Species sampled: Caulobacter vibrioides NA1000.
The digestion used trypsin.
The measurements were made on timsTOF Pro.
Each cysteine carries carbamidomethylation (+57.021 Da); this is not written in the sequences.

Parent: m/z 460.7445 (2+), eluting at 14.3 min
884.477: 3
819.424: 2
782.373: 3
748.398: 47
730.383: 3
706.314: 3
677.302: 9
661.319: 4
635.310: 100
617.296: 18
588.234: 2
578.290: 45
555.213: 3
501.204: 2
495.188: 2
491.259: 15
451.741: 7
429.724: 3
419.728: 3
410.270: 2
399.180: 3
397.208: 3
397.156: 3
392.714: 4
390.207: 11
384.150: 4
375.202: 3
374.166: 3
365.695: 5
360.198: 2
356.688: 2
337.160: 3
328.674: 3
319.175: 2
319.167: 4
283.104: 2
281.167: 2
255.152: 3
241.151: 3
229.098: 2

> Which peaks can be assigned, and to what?
mz,ion
319.175,y3 +SGR
390.207,y4 +A
491.259,y5 +T
578.290,y6 +S
635.310,y7 +G
748.398,y8 +L
819.424,y9 +A
617.296,y7-H2O
730.383,y8-H2O
365.695,y8-H2O++
451.741,precursor-H2O++

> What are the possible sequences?
TALGSTASGR [0.99]

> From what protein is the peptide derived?
Methyl-accepting chemotaxis protein (CCNA_02935, A0A0H3CDH1), residues 130 to 139.